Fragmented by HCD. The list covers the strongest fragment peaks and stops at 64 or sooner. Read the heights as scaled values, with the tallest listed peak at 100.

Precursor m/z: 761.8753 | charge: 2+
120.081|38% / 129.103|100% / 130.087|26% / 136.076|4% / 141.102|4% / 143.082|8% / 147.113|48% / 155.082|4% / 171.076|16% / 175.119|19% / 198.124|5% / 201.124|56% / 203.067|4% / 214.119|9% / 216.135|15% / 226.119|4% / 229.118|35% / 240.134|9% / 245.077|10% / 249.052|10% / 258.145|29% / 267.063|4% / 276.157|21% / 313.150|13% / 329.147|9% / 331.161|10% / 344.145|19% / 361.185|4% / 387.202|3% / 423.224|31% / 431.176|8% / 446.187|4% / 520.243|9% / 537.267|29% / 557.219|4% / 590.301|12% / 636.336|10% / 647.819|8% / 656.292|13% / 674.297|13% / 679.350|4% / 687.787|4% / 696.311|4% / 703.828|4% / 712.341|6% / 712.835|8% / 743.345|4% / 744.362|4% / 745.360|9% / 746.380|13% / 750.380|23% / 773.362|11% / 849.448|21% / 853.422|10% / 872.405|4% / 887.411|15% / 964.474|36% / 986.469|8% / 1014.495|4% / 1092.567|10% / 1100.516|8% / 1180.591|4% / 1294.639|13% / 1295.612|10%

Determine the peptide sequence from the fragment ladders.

From precursor m/z 761.8753 and charge 2+, the neutral mass comes to 1521.736 Da.

y ladder from the C-terminus, baseline water + proton = 19.018:
y1 147.113: +128.095 = K
y2 276.157: +129.044 = E
y3 423.224: +147.067 = F
y4 537.267: +114.043 = N
y5 636.336: +99.069 = V
y6 750.380: +114.044 = N
y7 849.448: +99.068 = V
y8 964.474: +115.026 = D
y9 1092.567: +128.093 = K
y11 1294.639: +202.072 = maybe A + M, or D + S; order not shown
The whole peptide (MH+) lies 228.10 above the last y ion, matching maybe D + L/I, or E + V, or M + P, or N + N; order not shown

In the b series, reading runs from the N-terminus and begins at a proton (1.007):
b2 229.118: +228.111 = maybe D + L/I, or E + V, or M + P; order not shown
b3 344.145: +115.027 = D
b4 431.176: +87.031 = S
b6 674.297: +243.121 = maybe D + K, or R + S; order not shown
b7 773.362: +99.065 = V
b8 887.411: +114.049 = N
b10 1100.516: +213.105 = maybe G + R, or N + V; order not shown
Whole peptide (MH+, less water) minus the last b ion: 404.22 = a gap, not read here

Partial sequence: <gap 228.111>DSKDVNVNFEK.

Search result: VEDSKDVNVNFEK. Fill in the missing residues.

VE weighs 228.111, for the gap of 228.111.
The peptide's calculated mass is 1521.731 Da.

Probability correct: 99%
What each peak is:
y1: 147.113
y2: 276.157
y3: 423.224
y4: 537.267
y5: 636.336
y6: 750.380
y7: 849.448
y8: 964.474
y9: 1092.567
y10++: 590.301
y11: 1294.639
y11++: 647.819
y12++: 712.341
b2: 229.118
b3: 344.145
b4: 431.176
b6: 674.297
b7: 773.362
b8: 887.411
b10: 1100.516
y1-H2O: 129.103
y1-NH3: 130.087
y2-H2O: 258.145
y4-NH3: 520.243
y12-NH3++: 703.828
b6-H2O: 656.292
a2: 201.124
int SK-H2O: 198.124
int DS: 203.067
int VN: 214.119
int SK: 216.135
int ED: 245.077
int DSK-H2O: 313.150
int DVN: 329.147
int DSK: 331.161
int VNF: 361.185
int DSKD: 446.187
immonium F: 120.081